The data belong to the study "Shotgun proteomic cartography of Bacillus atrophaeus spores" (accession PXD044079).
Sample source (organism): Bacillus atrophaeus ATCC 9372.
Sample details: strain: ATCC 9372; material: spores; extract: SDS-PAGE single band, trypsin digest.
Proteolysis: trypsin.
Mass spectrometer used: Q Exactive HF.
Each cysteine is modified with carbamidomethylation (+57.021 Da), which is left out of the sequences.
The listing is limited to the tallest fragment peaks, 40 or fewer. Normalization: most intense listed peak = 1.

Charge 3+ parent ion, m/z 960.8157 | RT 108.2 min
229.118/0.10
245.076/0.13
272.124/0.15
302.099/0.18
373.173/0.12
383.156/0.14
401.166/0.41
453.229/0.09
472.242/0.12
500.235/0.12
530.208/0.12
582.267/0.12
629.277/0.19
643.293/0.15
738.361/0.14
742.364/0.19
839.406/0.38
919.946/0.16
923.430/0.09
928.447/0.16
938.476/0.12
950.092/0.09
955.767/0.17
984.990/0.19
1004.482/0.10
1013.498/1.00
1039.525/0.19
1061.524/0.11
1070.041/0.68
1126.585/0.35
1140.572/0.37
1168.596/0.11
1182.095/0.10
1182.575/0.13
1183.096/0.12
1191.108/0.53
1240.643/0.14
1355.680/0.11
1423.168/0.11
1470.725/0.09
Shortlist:
1) VGDEVEIIGLQEENSKTTVTGVEMFR | confident, 99%
Formula: C123H202N32O45S; Calculated mass: 2879.4223 Da; Mass error: +1.0 ppm; Explained intensity: 81%; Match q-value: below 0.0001; From protein: Elongation factor Tu (tuf, A0ABN3ZL50); Position in protein: 240-265; Neutral mass: 2879.425 Da; Order not shown by the fragments: V1-D3, Q11-K16, G21-V22, M24-R26
Ion assignments:
453.229: y_3
582.267: y_4
738.361: y_6
839.406: y_7
938.476: y_8
1039.525: y_9
1140.572: y_10
928.447: y_16++
984.990: y_17++
1013.498: y_18++
1070.041: y_19++
1126.585: y_20++
1191.108: y_21++
1240.643: y_22++
272.124: b_3
401.166: b_4
500.235: b_5
629.277: b_6
742.364: b_7
1061.524: y_19-NH3++
1182.095: y_21-H2O++
383.156: b_4-H2O
373.173: a_4
472.242: a_5
229.118: int. EV
245.076: int. DE
302.099: int. GDE